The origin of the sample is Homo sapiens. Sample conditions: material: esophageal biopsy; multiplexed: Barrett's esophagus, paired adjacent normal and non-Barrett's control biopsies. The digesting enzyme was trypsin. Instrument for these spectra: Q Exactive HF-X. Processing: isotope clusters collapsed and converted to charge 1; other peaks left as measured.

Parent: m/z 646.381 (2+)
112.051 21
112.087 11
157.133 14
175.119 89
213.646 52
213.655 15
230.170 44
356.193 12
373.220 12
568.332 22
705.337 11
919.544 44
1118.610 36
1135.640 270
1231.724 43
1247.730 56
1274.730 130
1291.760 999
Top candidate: (+229.16)-K(+229.16)C(+57.02)TAPTR (prob. 0.90)
Mods: a TMT 6/10/11-plex tag on the N-terminus, a TMT 6/10/11-plex tag on K1 and carbamidomethylation on C2
Chemical formula: C49[13C]8H100N14[15N]2O15S
Monoisotopic mass: 1290.7484 Da
Explained intensity: 65%
Backbone bonds with an ion: 3 of 6
Fragment ions: {"175.119": "y(1) +R", "373.220": "y(3) +PT", "705.337": "y(6) +C(+57.02)TA", "919.544": "b(4)", "356.193": "y(3)-NH3", "1291.760": "precursor", "112.087": "imm R-NH3", "230.170": "tag ion"}